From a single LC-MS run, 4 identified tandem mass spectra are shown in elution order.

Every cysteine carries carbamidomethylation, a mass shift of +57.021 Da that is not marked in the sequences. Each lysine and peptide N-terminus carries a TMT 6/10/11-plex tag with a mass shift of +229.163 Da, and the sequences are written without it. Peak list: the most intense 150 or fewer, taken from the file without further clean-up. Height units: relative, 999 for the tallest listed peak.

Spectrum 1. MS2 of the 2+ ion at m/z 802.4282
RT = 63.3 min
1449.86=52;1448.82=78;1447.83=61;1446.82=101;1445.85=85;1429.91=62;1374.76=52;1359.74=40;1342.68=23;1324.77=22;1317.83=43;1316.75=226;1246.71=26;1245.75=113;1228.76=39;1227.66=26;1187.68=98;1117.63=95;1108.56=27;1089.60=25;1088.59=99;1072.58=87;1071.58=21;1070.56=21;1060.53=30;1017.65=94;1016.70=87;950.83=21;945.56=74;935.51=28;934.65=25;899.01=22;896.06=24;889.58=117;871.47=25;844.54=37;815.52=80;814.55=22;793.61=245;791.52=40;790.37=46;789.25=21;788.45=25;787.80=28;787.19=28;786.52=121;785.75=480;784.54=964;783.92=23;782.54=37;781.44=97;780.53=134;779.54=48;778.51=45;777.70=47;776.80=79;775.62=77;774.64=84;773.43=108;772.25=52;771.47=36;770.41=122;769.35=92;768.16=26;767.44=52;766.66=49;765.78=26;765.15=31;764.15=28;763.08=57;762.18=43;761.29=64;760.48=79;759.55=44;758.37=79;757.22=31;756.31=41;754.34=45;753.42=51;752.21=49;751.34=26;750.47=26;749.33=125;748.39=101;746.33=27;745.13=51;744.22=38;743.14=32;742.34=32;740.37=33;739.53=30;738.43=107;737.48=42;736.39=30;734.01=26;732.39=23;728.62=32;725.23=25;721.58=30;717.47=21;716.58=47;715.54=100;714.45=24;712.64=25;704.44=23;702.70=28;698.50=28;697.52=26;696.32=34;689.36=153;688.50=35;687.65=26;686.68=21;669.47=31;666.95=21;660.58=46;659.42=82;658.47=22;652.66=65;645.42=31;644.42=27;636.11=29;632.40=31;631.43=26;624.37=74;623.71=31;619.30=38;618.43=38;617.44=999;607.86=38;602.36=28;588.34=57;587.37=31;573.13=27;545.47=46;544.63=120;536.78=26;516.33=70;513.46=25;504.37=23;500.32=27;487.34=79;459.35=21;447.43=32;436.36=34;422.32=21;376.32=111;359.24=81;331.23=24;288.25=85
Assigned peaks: 288.25 y2; 359.24 b1; 459.35 a2; 487.34 b2; 516.33 y4; 587.37 y5; 588.34 b3; 631.43 a4; 659.42 b4; 660.58 b4 M+1; 698.50 y6-NH3; 715.54 y6; 716.58 y6 M+1; 760.48 b5; 793.61 prec-H2O++; 844.54 y7; 889.58 b6; 945.56 y8; 1016.70 y9; 1017.65 b7; 1071.58 b8-NH3; 1088.59 b8; 1089.60 b8 M+1; 1117.63 y10; 1187.68 b9; 1245.75 y11; 1246.71 y11 M+1; 1316.75 b10; 1317.83 b10 M+1; 1429.91 b11
What it could be: {"EQTATEQAVEIR": "99%"}
Formula: C64[13C]4H115N18[15N]O25; Source protein: Apolipoprotein B receptor (Apobr, Q8VBT6)

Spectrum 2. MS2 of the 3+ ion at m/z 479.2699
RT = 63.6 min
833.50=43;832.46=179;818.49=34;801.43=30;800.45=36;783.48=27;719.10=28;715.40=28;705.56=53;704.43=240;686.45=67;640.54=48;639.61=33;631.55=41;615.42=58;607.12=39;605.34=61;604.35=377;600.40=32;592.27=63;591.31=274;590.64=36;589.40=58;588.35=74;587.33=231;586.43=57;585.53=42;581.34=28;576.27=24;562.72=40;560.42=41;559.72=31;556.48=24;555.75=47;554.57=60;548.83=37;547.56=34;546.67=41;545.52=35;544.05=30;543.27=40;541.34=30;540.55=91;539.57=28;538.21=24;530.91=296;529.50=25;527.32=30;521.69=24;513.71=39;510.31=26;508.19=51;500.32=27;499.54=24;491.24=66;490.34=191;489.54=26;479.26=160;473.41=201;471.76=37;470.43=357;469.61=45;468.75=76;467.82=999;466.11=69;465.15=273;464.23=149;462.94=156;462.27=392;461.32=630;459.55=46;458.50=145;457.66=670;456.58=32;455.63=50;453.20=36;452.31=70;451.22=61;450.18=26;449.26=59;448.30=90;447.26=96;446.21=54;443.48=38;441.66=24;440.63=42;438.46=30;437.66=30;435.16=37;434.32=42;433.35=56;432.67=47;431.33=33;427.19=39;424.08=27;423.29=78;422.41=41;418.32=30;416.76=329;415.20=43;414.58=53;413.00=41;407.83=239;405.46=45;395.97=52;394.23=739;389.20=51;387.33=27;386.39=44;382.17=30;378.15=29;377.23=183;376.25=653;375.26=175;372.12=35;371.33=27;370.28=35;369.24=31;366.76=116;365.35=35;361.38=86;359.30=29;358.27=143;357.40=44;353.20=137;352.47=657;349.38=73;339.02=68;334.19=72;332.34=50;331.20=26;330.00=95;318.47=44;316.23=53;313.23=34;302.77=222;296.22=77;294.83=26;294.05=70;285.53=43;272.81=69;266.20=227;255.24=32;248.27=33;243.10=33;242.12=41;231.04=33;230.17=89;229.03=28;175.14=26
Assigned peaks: 302.77 y3++; 352.47 b4++; 366.76 y4++; 376.25 y1; 407.83 b5-H2O++; 416.76 b5++; 490.34 y2; 491.24 y2 M+1; 587.33 y3-NH3; 588.35 y3-NH3 M+1; 591.31 b3; 592.27 b3 M+1; 604.35 y3; 605.34 y3 M+1; 704.43 b4; 705.56 b4 M+1; 832.46 b5; 833.50 b5 M+1
What it could be: {"M[+15.9949]VDLQNNK": "99%"}
Formula: C55[13C]8H108N14[15N]2O19S; Source protein: Asporin (Aspn, Q99MQ4)

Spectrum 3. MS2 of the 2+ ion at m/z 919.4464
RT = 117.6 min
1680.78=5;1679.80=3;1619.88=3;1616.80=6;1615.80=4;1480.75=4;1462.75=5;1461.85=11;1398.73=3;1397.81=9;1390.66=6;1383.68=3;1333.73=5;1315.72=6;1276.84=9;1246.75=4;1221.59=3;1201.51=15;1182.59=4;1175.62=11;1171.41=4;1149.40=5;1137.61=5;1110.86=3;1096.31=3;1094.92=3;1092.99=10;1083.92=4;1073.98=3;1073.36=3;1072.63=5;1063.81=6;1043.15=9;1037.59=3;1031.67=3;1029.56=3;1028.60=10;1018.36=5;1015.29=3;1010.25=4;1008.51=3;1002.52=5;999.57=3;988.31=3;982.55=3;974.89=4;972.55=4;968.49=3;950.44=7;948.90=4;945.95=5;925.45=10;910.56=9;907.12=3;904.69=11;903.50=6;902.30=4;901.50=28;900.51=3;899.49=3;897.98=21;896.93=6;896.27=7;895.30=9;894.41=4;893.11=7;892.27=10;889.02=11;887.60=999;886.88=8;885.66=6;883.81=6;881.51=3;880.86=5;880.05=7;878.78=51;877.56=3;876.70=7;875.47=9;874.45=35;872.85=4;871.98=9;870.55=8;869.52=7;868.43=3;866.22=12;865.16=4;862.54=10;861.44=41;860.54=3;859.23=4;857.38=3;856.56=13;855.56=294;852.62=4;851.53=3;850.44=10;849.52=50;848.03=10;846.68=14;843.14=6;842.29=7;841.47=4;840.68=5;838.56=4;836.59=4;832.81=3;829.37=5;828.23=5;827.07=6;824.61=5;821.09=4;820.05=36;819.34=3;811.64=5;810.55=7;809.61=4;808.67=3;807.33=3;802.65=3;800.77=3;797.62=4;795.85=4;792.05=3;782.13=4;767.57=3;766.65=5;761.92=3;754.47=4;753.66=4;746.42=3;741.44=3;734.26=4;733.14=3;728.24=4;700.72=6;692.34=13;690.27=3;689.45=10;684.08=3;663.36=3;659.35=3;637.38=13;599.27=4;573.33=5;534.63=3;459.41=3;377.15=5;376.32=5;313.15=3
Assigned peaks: none made
What it could be: {"M[+15.9949]AGSAFDFENM[+15.9949]K": "90%"}
Formula: C74[13C]8H126N16[15N]2O25S2; Source protein: Rab GDP dissociation inhibitor alpha (Gdi1, P50396)

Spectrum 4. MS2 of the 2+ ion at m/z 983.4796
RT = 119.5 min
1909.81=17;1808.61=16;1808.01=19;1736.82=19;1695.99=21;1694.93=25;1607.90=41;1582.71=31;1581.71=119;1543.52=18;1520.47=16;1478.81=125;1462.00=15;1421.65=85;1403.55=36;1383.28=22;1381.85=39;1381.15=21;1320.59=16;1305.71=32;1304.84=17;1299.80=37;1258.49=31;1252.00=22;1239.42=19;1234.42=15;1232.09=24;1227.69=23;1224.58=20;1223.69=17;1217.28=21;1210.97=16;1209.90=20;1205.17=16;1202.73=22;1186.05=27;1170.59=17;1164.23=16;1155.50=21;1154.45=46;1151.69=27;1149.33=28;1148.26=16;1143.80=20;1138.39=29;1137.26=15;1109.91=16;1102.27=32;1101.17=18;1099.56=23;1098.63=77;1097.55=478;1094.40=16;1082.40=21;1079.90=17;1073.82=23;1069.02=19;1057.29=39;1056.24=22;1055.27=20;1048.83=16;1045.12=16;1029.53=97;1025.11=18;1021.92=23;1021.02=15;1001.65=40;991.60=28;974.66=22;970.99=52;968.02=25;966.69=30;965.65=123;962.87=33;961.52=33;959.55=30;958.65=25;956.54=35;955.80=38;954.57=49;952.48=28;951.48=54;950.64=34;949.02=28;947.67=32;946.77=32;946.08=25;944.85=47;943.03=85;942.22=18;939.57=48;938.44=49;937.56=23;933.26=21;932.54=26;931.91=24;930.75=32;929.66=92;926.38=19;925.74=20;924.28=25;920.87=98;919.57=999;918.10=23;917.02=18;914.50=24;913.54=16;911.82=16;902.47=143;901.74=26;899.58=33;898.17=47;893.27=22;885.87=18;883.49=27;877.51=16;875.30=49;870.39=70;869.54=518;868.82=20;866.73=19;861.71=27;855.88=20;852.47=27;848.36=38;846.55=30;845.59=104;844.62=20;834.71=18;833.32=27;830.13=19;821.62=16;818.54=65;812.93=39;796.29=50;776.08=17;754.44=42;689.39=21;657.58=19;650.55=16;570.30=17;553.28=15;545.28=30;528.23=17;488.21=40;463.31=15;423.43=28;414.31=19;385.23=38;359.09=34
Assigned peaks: 359.09 b1; 385.23 y3; 488.21 b2; 545.28 b3; 796.29 b6; 852.47 y8-NH3; 869.54 y8; 870.39 y8 M+1; 954.57 a7; 1097.55 b8; 1098.63 b8 M+1; 1154.45 b9; 1155.50 b9 M+1; 1227.69 y11; 1421.65 y13; 1478.81 y14; 1581.71 b13; 1582.71 b13 M+1; 1607.90 y15; 1694.93 b14; 1695.99 b14 M+1
What it could be: {"EEGPPGWDGPSQDLPR": "99%"}
Formula: C83[13C]4H129N22[15N]O29; Source protein: CUE domain-containing protein 2 (Cuedc2, Q9CXX9)

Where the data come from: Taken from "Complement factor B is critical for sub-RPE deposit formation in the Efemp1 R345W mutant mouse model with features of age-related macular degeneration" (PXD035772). The sample is from Mus musculus. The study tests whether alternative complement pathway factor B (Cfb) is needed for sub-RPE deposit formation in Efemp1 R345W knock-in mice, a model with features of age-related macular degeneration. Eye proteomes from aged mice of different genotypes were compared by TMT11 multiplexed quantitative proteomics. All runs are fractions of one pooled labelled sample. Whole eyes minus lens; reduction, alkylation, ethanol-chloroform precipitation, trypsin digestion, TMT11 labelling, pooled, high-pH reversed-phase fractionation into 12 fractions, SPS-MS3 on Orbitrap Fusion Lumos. The digestion used trypsin. Peptides were fragmented with CID and the spectra were recorded on Orbitrap Fusion Lumos. Expect fragment mass errors of up to 0.5 m/z.